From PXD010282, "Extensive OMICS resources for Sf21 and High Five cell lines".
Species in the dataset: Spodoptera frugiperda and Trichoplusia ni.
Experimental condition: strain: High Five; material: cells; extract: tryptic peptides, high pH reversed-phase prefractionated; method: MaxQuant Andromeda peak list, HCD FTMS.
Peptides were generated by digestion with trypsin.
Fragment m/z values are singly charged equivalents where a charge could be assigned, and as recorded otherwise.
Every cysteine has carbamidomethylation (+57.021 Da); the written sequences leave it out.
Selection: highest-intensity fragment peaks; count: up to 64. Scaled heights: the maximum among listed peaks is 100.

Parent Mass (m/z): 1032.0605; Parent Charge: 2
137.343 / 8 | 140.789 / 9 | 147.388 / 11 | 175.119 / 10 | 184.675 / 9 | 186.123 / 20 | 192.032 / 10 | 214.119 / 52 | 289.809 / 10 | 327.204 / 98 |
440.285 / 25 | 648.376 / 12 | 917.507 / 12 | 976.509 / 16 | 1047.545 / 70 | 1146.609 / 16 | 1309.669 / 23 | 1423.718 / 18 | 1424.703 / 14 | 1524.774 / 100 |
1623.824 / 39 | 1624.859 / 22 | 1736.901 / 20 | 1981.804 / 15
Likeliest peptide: NVLIVTNYVANDVSSTVVR
Reliability: 0.99
Modifications: none
Formula: C90H151N25O30
Calculated mass: 2062.1059 Da
Error: +0.3 ppm
Cleavages seen: 11 of 18
Species: Trichoplusia ni
Residues the ladder does not order: N1-V2, N11-V13, S14-V18
Peak annotations:
- y_1, 175.119
- a_2, 186.123
- b_2, 214.119
- b_3, 327.204
- b_4, 440.285
- y_6, 648.376
- b_8, 917.507
- y_9, 976.509
- y_10, 1047.545
- y_11, 1146.609
- y_12, 1309.669
- y_13, 1423.718
- y_14, 1524.774
- y_15, 1623.824
- y_16, 1736.901